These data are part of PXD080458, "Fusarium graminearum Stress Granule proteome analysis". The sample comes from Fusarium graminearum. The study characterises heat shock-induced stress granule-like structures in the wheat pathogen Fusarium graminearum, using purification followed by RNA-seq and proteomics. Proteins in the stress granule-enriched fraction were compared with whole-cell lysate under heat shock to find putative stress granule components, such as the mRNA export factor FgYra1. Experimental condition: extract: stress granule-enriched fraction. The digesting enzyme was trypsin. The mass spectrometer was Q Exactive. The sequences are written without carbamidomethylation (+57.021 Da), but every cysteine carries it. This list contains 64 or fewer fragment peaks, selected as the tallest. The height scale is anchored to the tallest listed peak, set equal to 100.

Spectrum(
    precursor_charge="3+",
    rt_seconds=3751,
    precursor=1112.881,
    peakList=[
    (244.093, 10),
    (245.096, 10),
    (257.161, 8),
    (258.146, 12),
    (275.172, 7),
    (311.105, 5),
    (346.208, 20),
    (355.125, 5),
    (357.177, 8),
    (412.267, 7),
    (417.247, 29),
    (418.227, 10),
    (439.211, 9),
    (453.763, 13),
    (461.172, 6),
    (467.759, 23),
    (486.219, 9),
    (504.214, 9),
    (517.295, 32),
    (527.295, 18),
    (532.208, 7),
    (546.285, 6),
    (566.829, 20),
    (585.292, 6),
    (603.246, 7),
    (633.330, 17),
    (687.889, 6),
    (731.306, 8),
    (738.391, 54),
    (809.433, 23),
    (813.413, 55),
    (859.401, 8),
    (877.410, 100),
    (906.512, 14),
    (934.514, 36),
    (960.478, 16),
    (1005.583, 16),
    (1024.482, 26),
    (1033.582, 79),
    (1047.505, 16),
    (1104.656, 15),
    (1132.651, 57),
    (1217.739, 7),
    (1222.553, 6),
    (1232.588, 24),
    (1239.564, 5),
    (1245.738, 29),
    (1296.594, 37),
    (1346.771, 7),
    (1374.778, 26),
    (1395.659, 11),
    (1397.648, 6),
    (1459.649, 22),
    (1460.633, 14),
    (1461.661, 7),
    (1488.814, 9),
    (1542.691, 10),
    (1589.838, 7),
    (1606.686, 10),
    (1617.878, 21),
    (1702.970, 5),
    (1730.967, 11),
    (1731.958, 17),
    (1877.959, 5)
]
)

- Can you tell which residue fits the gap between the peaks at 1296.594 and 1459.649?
  It works out to 163.055, which fits tyrosine (Y) (residue mass 163.063).

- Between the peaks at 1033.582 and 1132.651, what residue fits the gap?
  The gap equals 99.069 and corresponds to valine (V), which has a residue mass of 99.068.

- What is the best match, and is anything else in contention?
  AAIRDPNPVVVLENELM[Oxidation]YGQSFPM[Oxidation]SEAAQK (99%)

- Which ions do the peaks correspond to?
  m/z 877.410: y8
m/z 1033.582: b10
m/z 1132.651: b11
m/z 813.413: y8-CH4SO
m/z 738.391: b7
m/z 1296.594: y12
m/z 934.514: b9
m/z 517.295: b10++
m/z 417.247: y4
m/z 1245.738: b12
m/z 1374.778: b13
m/z 1024.482: y9
m/z 1232.588: y12-CH4SO
m/z 467.759: b9++
m/z 809.433: b15++
m/z 1459.649: y13
m/z 1617.878: b15
m/z 346.208: y3
m/z 566.829: b11++
m/z 527.295: b5
m/z 1731.958: b16 isotope
m/z 633.330: y6
m/z 1005.583: a10
m/z 960.478: y9-CH4SO
m/z 1104.656: a11
m/z 906.512: a9
m/z 258.146: y2-NH3
m/z 1395.659: y13-CH4SO
m/z 1730.967: b16
m/z 245.096: internal PM[Oxidation]
m/z 1542.691: y14-CH4SO
m/z 1606.686: y14
m/z 244.093: internal EN
m/z 418.227: b8++
m/z 486.219: internal LENE
m/z 1488.814: b14
m/z 504.214: internal NELM[Oxidation]
m/z 439.211: y8++
m/z 357.177: internal LEN
m/z 859.401: y8-H2O
m/z 257.161: y2-H2O
m/z 532.208: internal PM[Oxidation]SEA
m/z 412.267: b4
m/z 275.172: y2
m/z 603.246: internal PM[Oxidation]SEAA
m/z 1217.739: a12
m/z 461.172: internal PM[Oxidation]SE
m/z 1222.553: y11-NH3
m/z 546.285: y5
m/z 687.889: b13++
m/z 1877.959: b17
m/z 311.105: internal M[Oxidation]Y
m/z 1239.564: y11

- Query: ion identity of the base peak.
  m/z 877.410 = y8; the last 8 residues (PMSEAAQK), charge 1+.